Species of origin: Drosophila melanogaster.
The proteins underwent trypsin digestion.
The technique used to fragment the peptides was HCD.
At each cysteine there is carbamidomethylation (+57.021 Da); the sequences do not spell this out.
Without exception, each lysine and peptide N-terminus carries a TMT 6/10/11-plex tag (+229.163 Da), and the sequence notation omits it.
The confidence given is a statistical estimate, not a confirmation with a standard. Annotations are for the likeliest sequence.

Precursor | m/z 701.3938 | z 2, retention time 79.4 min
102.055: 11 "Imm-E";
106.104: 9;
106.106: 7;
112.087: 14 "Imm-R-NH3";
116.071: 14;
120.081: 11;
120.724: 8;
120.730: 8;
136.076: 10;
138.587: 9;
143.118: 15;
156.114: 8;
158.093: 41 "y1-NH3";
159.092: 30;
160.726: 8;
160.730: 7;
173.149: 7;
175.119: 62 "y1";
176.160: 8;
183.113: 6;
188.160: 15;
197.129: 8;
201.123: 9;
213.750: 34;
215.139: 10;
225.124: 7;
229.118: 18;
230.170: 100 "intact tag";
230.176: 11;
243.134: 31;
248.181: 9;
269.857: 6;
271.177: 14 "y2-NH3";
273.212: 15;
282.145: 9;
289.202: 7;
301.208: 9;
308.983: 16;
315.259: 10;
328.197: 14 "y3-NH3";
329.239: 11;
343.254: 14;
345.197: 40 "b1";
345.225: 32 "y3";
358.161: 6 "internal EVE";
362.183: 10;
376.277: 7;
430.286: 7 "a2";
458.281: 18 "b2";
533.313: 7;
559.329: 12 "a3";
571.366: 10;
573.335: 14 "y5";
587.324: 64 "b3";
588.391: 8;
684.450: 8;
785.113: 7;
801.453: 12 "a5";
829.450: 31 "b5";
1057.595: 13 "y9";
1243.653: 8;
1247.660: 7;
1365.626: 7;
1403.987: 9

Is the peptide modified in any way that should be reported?
No, none.

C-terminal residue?
R = arginine.

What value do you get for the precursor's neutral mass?
1400.773 Da, obtained as 2 × (m/z − 1.00728).

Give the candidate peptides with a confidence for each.
DLEIEVEGLR, probability 0.99